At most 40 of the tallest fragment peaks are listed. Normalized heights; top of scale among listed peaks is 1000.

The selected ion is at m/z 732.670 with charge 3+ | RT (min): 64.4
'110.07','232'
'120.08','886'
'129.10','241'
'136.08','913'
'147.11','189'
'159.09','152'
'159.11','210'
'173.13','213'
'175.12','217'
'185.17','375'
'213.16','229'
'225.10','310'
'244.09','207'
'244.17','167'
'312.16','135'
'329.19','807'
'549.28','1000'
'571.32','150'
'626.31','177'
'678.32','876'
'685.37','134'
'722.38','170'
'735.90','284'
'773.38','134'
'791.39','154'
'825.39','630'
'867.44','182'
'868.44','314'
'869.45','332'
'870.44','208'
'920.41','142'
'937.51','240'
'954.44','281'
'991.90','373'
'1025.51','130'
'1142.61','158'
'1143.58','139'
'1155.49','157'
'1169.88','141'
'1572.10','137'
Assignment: VTQDSLFYSSNEFEGYPGR
Match probability: 90%
Modifications: none
Calculated monoisotopic mass: 2194.9807 Da
Matched intensity: 55%
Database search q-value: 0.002
Species: Mus musculus
Observed mass: 2194.988 Da
Annotation: y1 = 175.12, y3 = 329.19, y5 = 549.28, y6 = 678.32, y7 = 825.39, b7 = 791.39, b8 = 954.44, y3-NH3 = 312.16, b6-H2O = 626.31, b7-H2O = 773.38, a2 = 173.13, internal QD = 244.09, imm. F = 120.08, imm. Y = 136.08

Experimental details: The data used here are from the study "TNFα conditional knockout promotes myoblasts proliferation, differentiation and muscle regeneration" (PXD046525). Sample source (organism): Mus musculus. Experimental condition: material: primary myoblasts; genotype: floxed control (Tnf flox); time: 2 days differentiation; extract: cytoplasmic protein fraction. The digesting enzyme was trypsin. Mass spectrometer: Orbitrap Exploris 480. Fragmentation method: HCD.